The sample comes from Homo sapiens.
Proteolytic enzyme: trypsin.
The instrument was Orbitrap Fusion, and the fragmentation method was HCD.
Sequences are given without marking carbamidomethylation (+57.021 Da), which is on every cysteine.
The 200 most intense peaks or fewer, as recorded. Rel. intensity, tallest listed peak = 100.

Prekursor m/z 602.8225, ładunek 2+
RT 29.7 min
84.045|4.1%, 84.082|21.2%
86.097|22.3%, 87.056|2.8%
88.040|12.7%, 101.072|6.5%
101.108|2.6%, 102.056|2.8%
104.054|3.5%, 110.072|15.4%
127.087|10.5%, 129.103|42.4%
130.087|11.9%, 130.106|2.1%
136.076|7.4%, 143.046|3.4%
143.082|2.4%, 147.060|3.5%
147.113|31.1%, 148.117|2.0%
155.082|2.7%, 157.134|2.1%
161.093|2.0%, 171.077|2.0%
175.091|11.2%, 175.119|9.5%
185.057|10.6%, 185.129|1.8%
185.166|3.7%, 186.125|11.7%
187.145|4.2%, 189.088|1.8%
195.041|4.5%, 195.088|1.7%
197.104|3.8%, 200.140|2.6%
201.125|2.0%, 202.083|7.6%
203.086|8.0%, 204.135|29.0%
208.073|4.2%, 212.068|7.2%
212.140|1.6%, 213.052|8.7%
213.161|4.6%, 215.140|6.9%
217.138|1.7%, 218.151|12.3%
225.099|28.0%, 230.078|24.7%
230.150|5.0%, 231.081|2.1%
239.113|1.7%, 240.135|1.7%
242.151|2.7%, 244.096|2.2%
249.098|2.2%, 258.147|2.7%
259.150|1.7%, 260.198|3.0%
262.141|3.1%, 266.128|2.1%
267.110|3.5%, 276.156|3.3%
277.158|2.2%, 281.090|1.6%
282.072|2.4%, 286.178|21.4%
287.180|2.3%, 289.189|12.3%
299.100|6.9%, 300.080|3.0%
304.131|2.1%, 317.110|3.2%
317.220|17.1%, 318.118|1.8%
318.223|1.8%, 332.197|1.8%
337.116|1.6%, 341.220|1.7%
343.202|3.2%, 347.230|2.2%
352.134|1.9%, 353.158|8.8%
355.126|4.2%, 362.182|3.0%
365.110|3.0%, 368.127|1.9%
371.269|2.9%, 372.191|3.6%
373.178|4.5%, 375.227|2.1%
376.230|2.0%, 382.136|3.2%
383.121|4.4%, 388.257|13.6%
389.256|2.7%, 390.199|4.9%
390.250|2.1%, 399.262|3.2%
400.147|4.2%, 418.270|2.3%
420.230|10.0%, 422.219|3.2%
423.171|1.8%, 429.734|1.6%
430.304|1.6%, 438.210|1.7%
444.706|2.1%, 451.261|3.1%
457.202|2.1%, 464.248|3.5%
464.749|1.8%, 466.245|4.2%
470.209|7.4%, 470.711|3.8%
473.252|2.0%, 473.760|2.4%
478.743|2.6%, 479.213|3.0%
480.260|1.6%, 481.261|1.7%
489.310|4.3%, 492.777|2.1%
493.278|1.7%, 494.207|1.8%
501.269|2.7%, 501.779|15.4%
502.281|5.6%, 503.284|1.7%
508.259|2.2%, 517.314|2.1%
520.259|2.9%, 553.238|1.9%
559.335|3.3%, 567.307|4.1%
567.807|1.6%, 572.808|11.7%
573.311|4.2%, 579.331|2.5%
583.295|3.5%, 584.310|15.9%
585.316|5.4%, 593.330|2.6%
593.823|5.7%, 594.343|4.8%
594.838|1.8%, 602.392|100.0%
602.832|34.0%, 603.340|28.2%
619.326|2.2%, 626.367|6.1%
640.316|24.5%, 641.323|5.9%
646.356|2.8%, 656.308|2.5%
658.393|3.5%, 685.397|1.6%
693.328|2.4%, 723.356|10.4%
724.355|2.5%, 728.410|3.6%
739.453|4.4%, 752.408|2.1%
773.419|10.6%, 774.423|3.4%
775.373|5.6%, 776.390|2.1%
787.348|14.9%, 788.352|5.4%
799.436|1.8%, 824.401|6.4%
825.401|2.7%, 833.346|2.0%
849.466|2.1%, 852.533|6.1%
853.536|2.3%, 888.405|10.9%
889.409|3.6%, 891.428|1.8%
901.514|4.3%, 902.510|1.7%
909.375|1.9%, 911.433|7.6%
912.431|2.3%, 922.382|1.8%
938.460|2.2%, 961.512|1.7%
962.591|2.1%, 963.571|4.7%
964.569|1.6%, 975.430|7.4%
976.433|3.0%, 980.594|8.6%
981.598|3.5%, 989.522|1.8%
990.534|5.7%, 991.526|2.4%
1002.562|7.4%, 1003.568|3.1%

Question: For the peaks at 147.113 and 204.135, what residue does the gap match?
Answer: Gap of 57.022 observed, consistent with residue mass 57.021 for glycine (G).

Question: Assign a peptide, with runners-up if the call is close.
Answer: AMTKDNNLLGK
Chance of being right: 99%

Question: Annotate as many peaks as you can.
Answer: 84.082 -> immonium K-NH3, 86.097 -> immonium L/I, 87.056 -> immonium N, 88.040 -> immonium D, 101.108 -> immonium K, 104.054 -> immonium M, 129.103 -> y1-H2O, 130.087 -> y1-NH3, 130.106 -> y1-H2O M+1, 147.113 -> y1, 148.117 -> y1 M+1, 175.091 -> a2, 186.125 -> y2-H2O, 203.086 -> b2, 204.135 -> y2, 304.131 -> b3, 317.220 -> y3, 318.223 -> y3 M+1, 341.220 -> internal NLL, 430.304 -> y4, 451.261 -> y8^2, 457.202 -> internal DNNL, 492.777 -> y9-H2O^2, 493.278 -> y9-H2O^2 M+1, 567.307 -> y10^2, 567.807 -> y10^2 M+1, 593.823 -> p-H2O^2, 658.393 -> y6, 773.419 -> y7, 774.423 -> y7 M+1, 901.514 -> y8, 902.510 -> y8 M+1, 1002.562 -> y9, 1003.568 -> y9 M+1
Further peaks fit a co-eluting peptide: SHQLIHAASLK (2+), giving 225.099 -> b2, 260.198 -> y2, 347.230 -> y3, 353.158 -> b3, 418.270 -> y4, 466.245 -> b4, 579.331 -> b5, 626.367 -> y6, 739.453 -> y7, 852.533 -> y8, 980.594 -> y9